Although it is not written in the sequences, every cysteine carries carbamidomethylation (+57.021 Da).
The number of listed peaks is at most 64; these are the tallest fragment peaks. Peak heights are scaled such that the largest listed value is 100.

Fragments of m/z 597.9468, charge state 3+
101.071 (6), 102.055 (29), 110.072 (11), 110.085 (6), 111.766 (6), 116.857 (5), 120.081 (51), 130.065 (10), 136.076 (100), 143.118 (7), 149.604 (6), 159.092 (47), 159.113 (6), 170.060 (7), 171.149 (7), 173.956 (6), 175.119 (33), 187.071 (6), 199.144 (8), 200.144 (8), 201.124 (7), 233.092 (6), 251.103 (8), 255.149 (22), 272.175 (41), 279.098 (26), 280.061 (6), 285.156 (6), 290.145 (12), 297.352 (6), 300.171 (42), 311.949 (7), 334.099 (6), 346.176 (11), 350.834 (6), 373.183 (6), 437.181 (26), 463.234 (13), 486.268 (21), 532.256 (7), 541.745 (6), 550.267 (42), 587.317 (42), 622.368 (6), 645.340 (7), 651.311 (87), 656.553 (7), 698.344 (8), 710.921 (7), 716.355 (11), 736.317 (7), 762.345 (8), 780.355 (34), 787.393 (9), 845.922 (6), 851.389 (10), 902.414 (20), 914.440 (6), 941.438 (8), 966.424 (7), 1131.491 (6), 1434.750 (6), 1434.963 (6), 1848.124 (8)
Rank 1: WLYSLYDAETLM(+15.99)DR - 0.99
PTMs: oxidation on M12
Chemical formula: C81H118N18O26S
Monoisotopic mass: 1790.8185 Da
Precursor mass error: +0.0 ppm
Protein match: Protein cereblon (CRBN, Q96SW2)
Taxon: Homo sapiens
Observed mass: 1790.819 Da
Stretches of unproven order: W1-L2, L5-Y6, T10-L11
Peak assignments:
imm. E	102.055
imm. Y	136.076
imm. W	159.092
y1	175.119
int. DA	187.071
int. SL	201.124
int. YS-H2O	233.092
int. YS	251.103
a2	272.175
int. YD	279.098
y2	290.145
b2	300.171
y3-CH4SO	373.183
y3	437.181
b3	463.234
y4-CH4SO	486.268
b4-H2O	532.256
b4	550.267
y5-CH4SO	587.317
b5-H2O	645.340
y5	651.311
y6-CH4SO	716.355
y6-H2O	762.345
y6	780.355
y7-CH4SO	787.393
y7	851.389
b7	941.438
y8	966.424

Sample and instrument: Sample from Homo sapiens. The digesting enzyme was trypsin. Peptide fragmentation: HCD.